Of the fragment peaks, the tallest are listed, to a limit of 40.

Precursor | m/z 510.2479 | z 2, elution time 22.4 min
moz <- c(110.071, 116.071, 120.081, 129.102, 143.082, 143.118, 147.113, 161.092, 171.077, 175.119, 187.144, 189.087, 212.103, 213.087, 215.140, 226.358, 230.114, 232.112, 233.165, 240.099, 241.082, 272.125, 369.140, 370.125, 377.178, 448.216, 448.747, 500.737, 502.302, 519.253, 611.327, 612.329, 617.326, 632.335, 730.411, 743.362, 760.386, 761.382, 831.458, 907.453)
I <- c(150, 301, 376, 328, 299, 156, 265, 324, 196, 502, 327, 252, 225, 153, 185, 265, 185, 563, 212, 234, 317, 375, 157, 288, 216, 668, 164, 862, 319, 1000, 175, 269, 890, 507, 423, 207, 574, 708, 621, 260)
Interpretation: EEQEAREK at M+1, leaning
Neutral mass: 1018.481 Da (M+1 peak)
Fragment annotation: 129.10 -> y1-H2O | 147.11 -> y1 | 241.08 -> b2-H2O | 369.14 -> b3-H2O | 370.13 -> b3-NH3 | 500.74 -> parent-H2O²⁺ | 632.34 -> y5 | 743.36 -> y6-NH3 | 760.39 -> y6

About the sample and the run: This one is from Homo sapiens. Pan-14-3-3 antibody immunoprecipitation from 1 mg lysate on protein A/G magnetic beads, on-bead trypsin digestion, C18 desalting; nanoLC C18 50 cm, 68 min gradient, Orbitrap Exploris 480, DDA HCD positive mode. Enzymatic digestion was performed using trypsin. For these measurements the instrument was Orbitrap Exploris 480 and fragmentation was done by HCD.